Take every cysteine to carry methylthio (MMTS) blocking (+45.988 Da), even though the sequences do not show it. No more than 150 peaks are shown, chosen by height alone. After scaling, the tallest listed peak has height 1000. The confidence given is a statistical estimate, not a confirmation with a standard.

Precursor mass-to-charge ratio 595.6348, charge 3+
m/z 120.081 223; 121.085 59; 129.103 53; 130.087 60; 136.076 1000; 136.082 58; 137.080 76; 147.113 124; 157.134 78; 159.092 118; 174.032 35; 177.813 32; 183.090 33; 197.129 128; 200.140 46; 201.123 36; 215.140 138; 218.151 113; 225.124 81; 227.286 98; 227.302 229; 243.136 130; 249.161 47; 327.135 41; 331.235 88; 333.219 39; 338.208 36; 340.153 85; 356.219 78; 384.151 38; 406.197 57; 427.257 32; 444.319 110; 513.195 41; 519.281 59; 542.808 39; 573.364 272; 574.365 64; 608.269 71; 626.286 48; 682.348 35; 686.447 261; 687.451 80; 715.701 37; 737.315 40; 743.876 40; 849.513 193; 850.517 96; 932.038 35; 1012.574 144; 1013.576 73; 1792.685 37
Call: ELDANTEYYIELLAK
Certainty: 99%
Molecular formula: C81H125N17O28; Cleavages seen: 9 of 14; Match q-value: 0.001; Order taken from the database: E1-L2, D3-E7
Fragment annotation: 129.103 [y1-H2O] | 130.087 [y1-NH3] | 136.076 [immonium Y] | 137.080 [immonium Y isotope] | 147.113 [y1] | 200.140 [y2-H2O] | 201.123 [y2-NH3] | 215.140 [a2] | 218.151 [y2] | 225.124 [b2-H2O] | 243.136 [b2] | 327.135 [internal YY] | 331.235 [y3] | 338.208 [internal IEL-H2O] | 340.153 [b3-H2O] | 356.219 [internal IEL] | 406.197 [internal YIE] | 427.257 [internal ELLA] | 444.319 [y4] | 519.281 [internal YIEL] | 573.364 [y5] | 574.365 [y5 isotope] | 626.286 [b6-H2O] | 686.447 [y6] | 687.451 [y6 isotope] | 849.513 [y7] | 850.517 [y7 isotope] | 1012.574 [y8] | 1013.576 [y8 isotope]

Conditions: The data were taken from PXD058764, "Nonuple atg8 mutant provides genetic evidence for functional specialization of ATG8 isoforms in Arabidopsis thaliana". Source organism: Arabidopsis thaliana. The sample: strain: Col-0; material: seedlings, 7-day-old; extract: streptavidin pull-down of biotinylated proteins, on-bead trypsin digest. Proteins were subjected to digestion with trypsin. The fragmentation method was HCD, and the measurements were made on Orbitrap Exploris 480.